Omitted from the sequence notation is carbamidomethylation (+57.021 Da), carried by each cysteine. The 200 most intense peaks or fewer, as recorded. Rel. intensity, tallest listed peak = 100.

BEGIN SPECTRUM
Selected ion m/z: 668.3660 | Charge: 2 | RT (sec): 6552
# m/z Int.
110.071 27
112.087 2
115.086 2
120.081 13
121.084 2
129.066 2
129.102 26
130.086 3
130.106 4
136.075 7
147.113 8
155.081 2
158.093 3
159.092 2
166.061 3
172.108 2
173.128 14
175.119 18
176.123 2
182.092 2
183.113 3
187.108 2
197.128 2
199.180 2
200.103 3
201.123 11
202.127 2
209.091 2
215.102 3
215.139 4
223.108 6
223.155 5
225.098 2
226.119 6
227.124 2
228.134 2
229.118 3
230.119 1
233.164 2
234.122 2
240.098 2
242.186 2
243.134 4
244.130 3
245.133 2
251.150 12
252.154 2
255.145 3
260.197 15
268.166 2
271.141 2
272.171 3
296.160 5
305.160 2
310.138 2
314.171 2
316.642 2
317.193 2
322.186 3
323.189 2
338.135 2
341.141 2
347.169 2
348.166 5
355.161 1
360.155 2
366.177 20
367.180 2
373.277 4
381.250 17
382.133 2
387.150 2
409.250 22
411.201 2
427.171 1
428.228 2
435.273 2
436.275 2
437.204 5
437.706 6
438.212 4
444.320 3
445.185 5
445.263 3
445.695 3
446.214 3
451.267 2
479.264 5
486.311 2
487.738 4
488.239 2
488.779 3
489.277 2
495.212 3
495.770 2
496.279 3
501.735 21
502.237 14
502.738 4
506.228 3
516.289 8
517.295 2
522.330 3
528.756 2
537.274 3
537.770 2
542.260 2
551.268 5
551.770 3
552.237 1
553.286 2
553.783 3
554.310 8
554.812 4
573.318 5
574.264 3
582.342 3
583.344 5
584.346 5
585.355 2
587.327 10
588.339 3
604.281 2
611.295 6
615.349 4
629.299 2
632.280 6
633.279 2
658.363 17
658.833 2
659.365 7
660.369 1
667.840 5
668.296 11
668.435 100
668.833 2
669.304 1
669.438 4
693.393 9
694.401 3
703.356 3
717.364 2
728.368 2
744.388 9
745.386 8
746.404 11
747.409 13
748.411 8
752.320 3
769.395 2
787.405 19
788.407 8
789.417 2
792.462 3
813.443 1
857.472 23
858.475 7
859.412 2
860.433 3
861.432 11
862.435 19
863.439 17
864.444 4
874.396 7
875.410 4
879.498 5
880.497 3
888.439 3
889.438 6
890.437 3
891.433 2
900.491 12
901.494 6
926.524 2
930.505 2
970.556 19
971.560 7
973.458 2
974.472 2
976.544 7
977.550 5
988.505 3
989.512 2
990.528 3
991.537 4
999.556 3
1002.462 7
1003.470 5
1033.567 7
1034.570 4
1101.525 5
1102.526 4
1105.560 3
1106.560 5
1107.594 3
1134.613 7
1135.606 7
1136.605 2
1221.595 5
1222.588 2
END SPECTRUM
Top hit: DLHLLEEITPR
Confidence: 99%
Alternatives: none close
Mass error: -1.5 ppm | Cleavages seen: 7 of 10 | Protein: Utrophin (Utrn, E9Q6R7) | Taxon: Mus musculus | Precursor neutral mass: 1334.717 Da | Residues the ladder does not order: D1-L2, E7-T9
Peak annotations:
110.071,imm. H
112.087,imm. R-NH3
158.093,y1-NH3
175.119,y1
176.123,y1 iso1
201.123,a2
202.127,a2 iso1
229.118,b2
255.145,y2-NH3
272.171,y2
348.166,b3-H2O
366.177,b3
367.180,b3 iso1
451.267,a4
479.264,b4
554.310,y9++
554.812,y9++ iso1
615.349,y5
744.388,y6
745.386,y6 iso1
857.472,y7
858.475,y7 iso1
970.556,y8
971.560,y8 iso1
Further peaks fit a co-eluting peptide: LHEDHLEQVLEAAAQAAR, charge 3, m/z 667.68; its peaks: b2 251.150, y3 317.193, y5 516.289, y6 587.327, b5 632.280, y7 658.363, y8 787.405, y9 900.491, y10 999.556, b8 1002.462, b9 1101.525

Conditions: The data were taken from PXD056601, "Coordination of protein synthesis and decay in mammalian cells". The sample material stems from Mus musculus. Proteins were digested with trypsin. Precursors were fragmented using HCD; instrument: Orbitrap Exploris 480.